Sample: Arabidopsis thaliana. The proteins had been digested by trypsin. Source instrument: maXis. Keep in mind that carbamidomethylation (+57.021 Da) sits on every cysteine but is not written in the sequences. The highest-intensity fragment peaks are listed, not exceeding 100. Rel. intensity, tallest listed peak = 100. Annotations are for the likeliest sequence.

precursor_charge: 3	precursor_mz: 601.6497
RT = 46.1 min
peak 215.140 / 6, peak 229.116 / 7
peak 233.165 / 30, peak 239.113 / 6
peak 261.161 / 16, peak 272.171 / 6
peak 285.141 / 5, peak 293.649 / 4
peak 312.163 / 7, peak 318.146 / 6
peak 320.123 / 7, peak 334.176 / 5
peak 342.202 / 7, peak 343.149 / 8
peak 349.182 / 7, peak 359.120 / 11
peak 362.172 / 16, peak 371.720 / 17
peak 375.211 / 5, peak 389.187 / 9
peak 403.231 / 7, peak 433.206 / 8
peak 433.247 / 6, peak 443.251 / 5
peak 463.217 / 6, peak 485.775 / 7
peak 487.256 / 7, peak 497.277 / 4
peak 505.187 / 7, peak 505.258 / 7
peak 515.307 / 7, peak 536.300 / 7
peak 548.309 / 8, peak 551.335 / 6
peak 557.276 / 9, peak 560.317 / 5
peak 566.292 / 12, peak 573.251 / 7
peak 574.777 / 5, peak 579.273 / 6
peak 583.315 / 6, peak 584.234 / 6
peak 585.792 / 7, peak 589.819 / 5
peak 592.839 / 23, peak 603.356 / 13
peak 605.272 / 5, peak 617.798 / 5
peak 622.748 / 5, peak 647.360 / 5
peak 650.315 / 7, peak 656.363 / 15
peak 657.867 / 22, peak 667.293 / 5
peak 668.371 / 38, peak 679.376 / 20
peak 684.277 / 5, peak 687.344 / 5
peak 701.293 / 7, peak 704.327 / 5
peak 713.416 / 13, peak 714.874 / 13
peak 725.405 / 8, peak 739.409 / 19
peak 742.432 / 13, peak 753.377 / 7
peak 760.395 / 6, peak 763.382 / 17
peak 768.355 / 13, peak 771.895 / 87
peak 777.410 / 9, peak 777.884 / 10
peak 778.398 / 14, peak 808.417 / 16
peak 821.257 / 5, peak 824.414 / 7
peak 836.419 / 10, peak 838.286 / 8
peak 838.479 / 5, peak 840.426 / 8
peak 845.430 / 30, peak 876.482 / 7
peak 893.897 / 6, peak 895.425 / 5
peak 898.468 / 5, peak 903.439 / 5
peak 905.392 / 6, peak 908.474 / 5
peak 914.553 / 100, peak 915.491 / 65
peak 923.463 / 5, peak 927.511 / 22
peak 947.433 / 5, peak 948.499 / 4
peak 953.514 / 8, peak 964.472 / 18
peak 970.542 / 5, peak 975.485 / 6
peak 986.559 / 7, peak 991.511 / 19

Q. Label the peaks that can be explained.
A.
* 272.171 = y2 +PR
* 515.307 = y4 +SR
* 742.432 = y6 +NI
* 371.720 = y6^2
* 970.542 = y8 +LD
* 485.775 = y8^2
* 536.300 = y9^2 +T
* 592.839 = y10^2 +L
* 714.874 = y12^2 +DE
* 771.895 = y13^2 +N
* 845.430 = y14^2 +F
* 261.161 = b2 +LF
* 725.405 = y6-NH3
* 840.426 = y7-NH3
* 953.514 = y8-NH3
* 763.382 = y13-NH3^2
* 836.419 = y14-H2O^2
* 233.165 = a2
* 359.120 = internal-NDE
* 443.251 = internal-LTLD

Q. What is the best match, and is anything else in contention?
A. LFNDELTLDNISRPR, high, 99%
Likely interfering peptide: VDFVAPELPGR, 2+, precursor 600.32. Ions: b3 362.172, y6 668.371, y7 739.409, y8 838.479